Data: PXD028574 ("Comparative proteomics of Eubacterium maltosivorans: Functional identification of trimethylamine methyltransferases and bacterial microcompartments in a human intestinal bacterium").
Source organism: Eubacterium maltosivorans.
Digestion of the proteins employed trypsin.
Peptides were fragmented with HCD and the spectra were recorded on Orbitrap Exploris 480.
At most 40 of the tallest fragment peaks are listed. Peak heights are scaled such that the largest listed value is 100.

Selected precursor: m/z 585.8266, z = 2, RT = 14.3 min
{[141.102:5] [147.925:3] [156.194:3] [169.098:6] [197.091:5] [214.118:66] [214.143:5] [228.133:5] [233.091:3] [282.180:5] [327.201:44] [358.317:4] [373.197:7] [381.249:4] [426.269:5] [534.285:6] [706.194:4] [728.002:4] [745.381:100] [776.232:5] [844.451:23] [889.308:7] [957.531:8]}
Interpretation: VNIVPNSTGAAK
Reliability: fairly high
Other contenders: nothing close
Modifications: none | Precursor error: -1.5 ppm | Explained intensity: 82% | Bond coverage: 4 of 11 | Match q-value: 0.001 | Organism: Eubacterium maltosivorans | Measured neutral mass: 1169.639 Da | Cleavage: one end was not made by the enzyme | Order taken from the database: V1-N2, P5-N6, S7-K12
Ions assigned:
{[141.102:5] [none] [147.925:3] [none] [156.194:3] [none] [169.098:6] [none] [197.091:5] [b2-NH3] [214.118:66] [b2] [214.143:5] [none] [228.133:5] [int. NI] [233.091:3] [none] [282.180:5] [none] [327.201:44] [b3] [358.317:4] [none] [373.197:7] [y8++] [381.249:4] [none] [426.269:5] [b4] [534.285:6] [y6] [706.194:4] [none] [728.002:4] [none] [745.381:100] [y8] [776.232:5] [none] [844.451:23] [y9] [889.308:7] [none] [957.531:8] [y10]}